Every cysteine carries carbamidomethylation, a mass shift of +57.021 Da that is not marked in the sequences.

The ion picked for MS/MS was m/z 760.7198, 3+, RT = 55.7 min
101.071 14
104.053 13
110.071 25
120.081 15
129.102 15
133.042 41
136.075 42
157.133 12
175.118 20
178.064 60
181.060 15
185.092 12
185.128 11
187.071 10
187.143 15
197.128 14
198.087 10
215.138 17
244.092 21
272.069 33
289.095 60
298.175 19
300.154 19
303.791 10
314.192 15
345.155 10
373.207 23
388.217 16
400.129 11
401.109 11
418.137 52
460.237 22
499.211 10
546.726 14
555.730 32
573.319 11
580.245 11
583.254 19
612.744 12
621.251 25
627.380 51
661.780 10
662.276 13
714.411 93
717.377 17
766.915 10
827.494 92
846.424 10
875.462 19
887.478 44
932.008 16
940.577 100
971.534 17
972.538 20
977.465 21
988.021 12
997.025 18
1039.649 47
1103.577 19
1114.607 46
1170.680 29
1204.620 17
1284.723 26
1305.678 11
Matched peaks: 101.07 immonium Q, 104.05 immonium M, 110.07 immonium H, 133.04 a1, 157.13 internal LA-28, 175.12 y1, 185.09 internal SP, 185.13 internal LA, 272.07 b2-17, 289.10 b2, 298.18 internal ISP, 314.19 y5^2, 345.16 internal NMV, 400.13 b3-18, 401.11 b3-17, 418.14 b3, 546.73 b9-18^2, 555.73 b9^2, 612.74 b10-17^2, 621.25 b10^2, 627.38 y5, 661.78 b11-18^2, 662.28 b11-17^2, 714.41 y6, 766.92 y13-17^2, 827.49 y7, 875.46 y15^2, 932.01 y16^2, 940.58 y8, 988.02 y17-17^2, 1039.65 y9, 1170.68 y10, 1284.72 y11
Peptide: CQELAEQHNMVIISPILER, high, 99%
Molecular formula: C97H162N28O31S2
Monoisotopic mass: 2279.1402 Da
Precursor mass error: -1.2 ppm
Intensity explained: 61%
Cleavages seen: 11 of 18
Protein match: Beta-ureidopropionase (LOC116289666, A0A6P8HIQ9)
Protein positions: 166-184
Measured neutral mass: 2279.138 Da

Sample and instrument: The sample under study is from Actinia fragacea. Conditions of this sample: extract: SDT buffer protein extract, trypsin digest. The proteins were cleaved with trypsin. Mass spectrometer Q Exactive HF, fragmentation HCD.